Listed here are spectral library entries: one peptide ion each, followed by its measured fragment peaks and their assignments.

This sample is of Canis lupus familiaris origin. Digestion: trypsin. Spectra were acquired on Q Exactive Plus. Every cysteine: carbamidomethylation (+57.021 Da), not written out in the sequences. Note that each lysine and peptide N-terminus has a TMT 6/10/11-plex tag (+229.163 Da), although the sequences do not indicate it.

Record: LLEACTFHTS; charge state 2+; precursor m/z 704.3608
102.055	1	imm(E)
110.072	100	imm(H)
120.081	24	imm(F)
133.043	4	imm(C(cam))
153.066	2	?
156.077	2	?
166.061	1	?
166.097	1	?
171.076	1	?
193.108	2	?
195.087	3	?
207.098	2	y2+
211.119	2	HT-CO internal
221.103	1	HT-H2O internal
230.170	11	whole tag
239.114	9	HT internal
257.141	2	FH-CO internal
285.134	6	FH internal
315.259	4	a1+
326.146	13	y3-H2O+
328.712	2	?
343.254	9	b1+
344.156	8	y3+
363.223	2	?
386.184	1	TFH internal
404.742	3	?
413.747	3	?
456.338	7	b2+
473.213	1	y4-H2O+
557.383	1	a3+
585.381	16	b3+
587.316	4	?
601.316	3	b8++
628.423	1	a4+
628.834	1	?
629.831	2	?
637.841	1	?
642.835	1	b9-H2O++
651.840	4	b9++
656.417	12	b4+
686.352	1	?
695.355	7	parent-H2O++
725.439	5	?
788.453	4	a5+
816.448	11	b5+
826.487	2	?
873.471	3	?
889.503	4	a6+
899.485	7	b6-H2O+
917.496	15	b6+
992.542	1	?
1020.533	1	?
1036.571	5	a7+
1046.552	4	b7-H2O+
1064.564	11	b7+
Estimated confidence: 0.99